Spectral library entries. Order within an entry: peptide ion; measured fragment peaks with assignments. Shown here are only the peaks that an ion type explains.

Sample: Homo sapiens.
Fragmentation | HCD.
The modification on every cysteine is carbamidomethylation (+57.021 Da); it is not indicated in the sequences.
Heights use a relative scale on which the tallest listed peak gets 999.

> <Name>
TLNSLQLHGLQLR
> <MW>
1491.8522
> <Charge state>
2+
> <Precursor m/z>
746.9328
M/Z,I(rel),label
110.072,383,imm H
175.119,271,y1
187.144,647,a2
201.124,62,int. SL
202.082,131,int. NS
215.139,351,b2
288.203,95,y2
297.157,88,int. LNS-H2O
315.167,95,int. LNS
329.182,183,b3
398.203,202,b4-H2O
416.213,196,b4
416.263,114,y3
474.277,64,y8-NH3^2
511.290,112,b5-H2O
529.350,67,y4
539.332,70,y9^2
582.846,134,y10^2
586.368,730,y5
631.354,127,y11-NH3^2
639.867,406,y11^2
696.408,72,y12^2
723.426,999,y6
738.426,143,parent-NH3^2
770.439,72,b7
836.509,595,y7
907.505,101,b8
947.547,87,y8-NH3
964.568,735,y8
1077.647,228,y9
1164.688,230,y10
1278.730,322,y11
END
Confidence: near certain, 99%

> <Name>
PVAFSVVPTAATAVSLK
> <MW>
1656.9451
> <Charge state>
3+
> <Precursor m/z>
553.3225
M/Z,I(rel),label
120.081,279,imm F
129.102,200,y1-H2O
130.086,225,y1-NH3
143.118,710,int. VA-CO
147.113,405,y1
169.133,999,a2
171.113,643,int. VA
181.097,420,int. PT-H2O
187.108,99,int. SV
197.128,815,b2
199.108,625,int. PT
242.187,483,y2-H2O
260.196,124,y2
268.166,857,b3
315.169,94,int. AATA
341.181,215,int. PTAA
347.228,340,y3
387.240,293,a4
405.213,95,int. VAFS
415.232,453,b4
446.296,295,y4
470.778,80,y10-H2O^2
474.270,99,a5
479.782,742,y10^2
484.257,479,b5-H2O
502.266,640,b5
513.265,107,int. PTAATA
517.333,84,y5
573.338,231,a6
583.323,855,b6-H2O
601.334,435,b6
618.384,541,y6
689.421,560,y7
700.401,354,b7
760.454,902,y8
861.503,710,y9
940.547,534,y10-H2O
958.556,979,y10
END
Confidence: near certain, 99%

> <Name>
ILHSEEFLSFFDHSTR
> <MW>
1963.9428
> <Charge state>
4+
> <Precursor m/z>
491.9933
M/Z,I(rel),label
199.180,32,a2
201.123,49,int. LS
207.113,648,int. SF-CO
225.098,93,int. HS
235.108,159,int. SF
250.632,80,y4^2
251.150,87,int. LH
276.165,47,y2
363.199,192,y3
364.235,168,b3
372.675,43,y6-H2O^2
381.679,361,y6^2
455.216,340,y7^2
483.182,76,int. HSEE
490.224,54,y8-NH3^2
498.730,999,y8^2
500.257,670,y4
555.274,167,y9^2
562.298,68,b5-H2O
580.310,75,b5
615.280,444,y5
691.344,67,b6-H2O
709.349,474,b6
762.352,645,y6
828.424,82,a7
838.405,74,b7-H2O
856.423,457,b7
909.414,89,y7
996.459,207,y8
END
Confidence: near certain, 99%